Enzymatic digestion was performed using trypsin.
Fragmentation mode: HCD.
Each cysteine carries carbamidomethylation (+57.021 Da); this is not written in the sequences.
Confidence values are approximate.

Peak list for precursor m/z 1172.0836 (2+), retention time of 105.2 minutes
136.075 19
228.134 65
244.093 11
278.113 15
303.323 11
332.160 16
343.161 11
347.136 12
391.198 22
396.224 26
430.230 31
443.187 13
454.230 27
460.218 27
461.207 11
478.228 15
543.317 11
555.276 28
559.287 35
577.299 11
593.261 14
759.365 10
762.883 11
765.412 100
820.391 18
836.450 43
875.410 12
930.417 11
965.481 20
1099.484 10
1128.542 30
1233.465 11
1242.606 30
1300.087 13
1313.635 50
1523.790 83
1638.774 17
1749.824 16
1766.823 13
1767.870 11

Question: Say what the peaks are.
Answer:
* 454.230 = y(4)
* 555.276 = y(5)
* 765.412 = y(7)
* 836.450 = y(8)
* 965.481 = y(9)
* 1128.542 = y(10)
* 1242.606 = y(11)
* 1313.635 = y(12)
* 1523.790 = y(14)
* 1638.774 = y(15)
* 228.134 = b(2)
* 391.198 = b(3)
* 478.228 = b(4)
* 577.299 = b(5)
* 820.391 = b(7)
* 1749.824 = y(16)-NH3
* 875.410 = y(16)-NH3 2+
* 460.218 = b(4)-H2O
* 461.207 = b(4)-NH3
* 559.287 = b(5)-H2O
* 244.093 = internal-QD
* 278.113 = internal-NY
* 343.161 = internal-VQD
* 396.224 = internal-PIAN
* 136.075 = Y immonium

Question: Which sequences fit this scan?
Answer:
1) LNYSVQDPIANYEAPITSGYK (confidence 99%)

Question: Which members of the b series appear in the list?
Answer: b2, b3, b4, b5 and b7.

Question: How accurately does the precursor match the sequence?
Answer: Expected m/z 1172.0788; deviation +4.1 ppm.

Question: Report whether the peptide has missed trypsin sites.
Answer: It has none.

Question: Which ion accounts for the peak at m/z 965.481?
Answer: The peak at m/z 965.481 belongs to y(9), i.e. the last 9 residues (EAPITSGYK), charge 1+.